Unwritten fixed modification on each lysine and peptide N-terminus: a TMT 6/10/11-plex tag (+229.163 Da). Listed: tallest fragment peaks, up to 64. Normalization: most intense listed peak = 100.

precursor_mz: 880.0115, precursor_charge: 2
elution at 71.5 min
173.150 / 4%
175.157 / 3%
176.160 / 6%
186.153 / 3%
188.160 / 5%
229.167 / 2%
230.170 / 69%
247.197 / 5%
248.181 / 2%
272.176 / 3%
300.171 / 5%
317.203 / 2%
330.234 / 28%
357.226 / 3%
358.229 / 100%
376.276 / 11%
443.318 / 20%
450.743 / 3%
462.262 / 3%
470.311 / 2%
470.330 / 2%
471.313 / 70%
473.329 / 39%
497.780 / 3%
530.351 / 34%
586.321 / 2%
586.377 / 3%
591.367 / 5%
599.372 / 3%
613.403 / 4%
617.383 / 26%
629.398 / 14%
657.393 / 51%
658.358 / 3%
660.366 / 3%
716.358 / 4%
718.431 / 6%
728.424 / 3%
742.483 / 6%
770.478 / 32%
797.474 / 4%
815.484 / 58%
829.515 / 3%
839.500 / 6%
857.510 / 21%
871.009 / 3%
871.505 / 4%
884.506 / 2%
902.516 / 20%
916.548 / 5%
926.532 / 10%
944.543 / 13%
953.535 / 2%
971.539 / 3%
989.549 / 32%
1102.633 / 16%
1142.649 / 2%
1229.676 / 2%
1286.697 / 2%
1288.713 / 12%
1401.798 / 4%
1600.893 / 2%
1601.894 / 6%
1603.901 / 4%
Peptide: QIWLSSPTSGPK 99%
Chemical formula: C75[13C]8H133N17[15N]2O22 | Calculated mass: 1758.0082 Da | Precursor error: +0.2 ppm | Bonds covered: 11 of 11 | Protein match: Frataxin homolog, mitochondrial (fh, Q9W385) | Precursor neutral mass: 1758.008 Da | Order not fixed by the main ion series: none
Explained peaks: [(358.229, "b1"), (471.313, "b2"), (230.170, "cleaved tag"), (815.484, "y6"), (657.393, "b3"), (473.329, "y2"), (530.351, "y3"), (989.549, "y8"), (770.478, "b4"), (330.234, "a1"), (617.383, "y4"), (857.510, "b5"), (443.318, "a2"), (902.516, "y7"), (1102.633, "y9"), (629.398, "a3"), (944.543, "b6"), (1288.713, "y10"), (376.276, "y1"), (926.532, "b6-H2O"), (718.431, "y5"), (742.483, "a4"), (839.500, "b5-H2O"), (300.171, "int(IW)"), (916.548, "a6"), (871.505, "p-NH3 2+"), (1401.798, "y11"), (797.474, "y6-H2O"), (971.539, "y8-H2O"), (871.009, "p-H2O 2+"), (272.176, "int(IW-CO)"), (829.515, "a5"), (599.372, "y4-H2O"), (1286.697, "b10"), (1142.649, "b8"), (884.506, "y7-H2O"), (1229.676, "b9")]

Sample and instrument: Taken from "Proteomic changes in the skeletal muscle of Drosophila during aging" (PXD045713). The sample analysed here came from Drosophila melanogaster. The sample: run type: fraction series; strain: w1118; material: thorax (skeletal muscle), male; mixed conditions: age 1 week and 8 weeks; fraction: 11. The peptides result from digestion with trypsin. Instrument = Orbitrap Fusion; fragmentation = HCD.